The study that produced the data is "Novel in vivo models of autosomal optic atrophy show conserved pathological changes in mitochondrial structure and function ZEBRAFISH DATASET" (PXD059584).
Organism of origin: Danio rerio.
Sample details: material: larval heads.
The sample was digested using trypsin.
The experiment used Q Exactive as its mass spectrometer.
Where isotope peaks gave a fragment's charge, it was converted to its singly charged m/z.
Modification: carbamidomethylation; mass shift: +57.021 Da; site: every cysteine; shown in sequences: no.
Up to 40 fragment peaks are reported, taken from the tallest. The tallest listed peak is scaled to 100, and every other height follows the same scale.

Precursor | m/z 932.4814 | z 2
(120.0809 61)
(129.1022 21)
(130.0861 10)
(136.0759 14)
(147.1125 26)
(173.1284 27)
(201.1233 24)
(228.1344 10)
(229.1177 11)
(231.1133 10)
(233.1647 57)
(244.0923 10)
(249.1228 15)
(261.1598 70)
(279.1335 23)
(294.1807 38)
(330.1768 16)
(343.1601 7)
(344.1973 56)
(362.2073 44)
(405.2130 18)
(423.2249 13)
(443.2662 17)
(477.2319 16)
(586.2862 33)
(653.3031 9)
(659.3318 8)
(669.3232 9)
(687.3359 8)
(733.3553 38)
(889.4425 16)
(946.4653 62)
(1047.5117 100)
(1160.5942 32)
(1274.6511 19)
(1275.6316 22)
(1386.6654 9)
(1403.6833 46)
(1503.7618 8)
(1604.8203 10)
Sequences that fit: {"IFTVENLTGGVFYEFK": "near certain, 99%"}
Molecular formula: C90H130N18O25
Backbone bonds with an ion: 13 of 15
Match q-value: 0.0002
Protein match: Myomesin 2a (myom2a, E7EYE1)
Residues: 744-759
Labelled peaks: 120.0809 immonium F, 129.1022 y1-H2O, 130.0861 y1-NH3, 136.0759 immonium Y, 147.1125 y1, 173.1284 int(TV-CO), 201.1233 int(TV), 228.1344 int(NL), 229.1177 int(VE), 231.1133 int(FT-H2O), 233.1647 a2, 244.0923 int(EN), 249.1228 int(FT), 261.1598 b2, 294.1807 y2, 343.1601 int(VEN), 344.1973 b3-H2O, 362.2073 b3, 405.2130 y3-H2O, 423.2249 y3, 443.2662 b4-H2O, 477.2319 int(FTVE), 586.2862 y4, 687.3359 b6-NH3, 733.3553 y5, 889.4425 y7, 946.4653 y8, 1047.5117 y9, 1160.5942 y10, 1274.6511 y11, 1386.6654 y12-NH3, 1403.6833 y12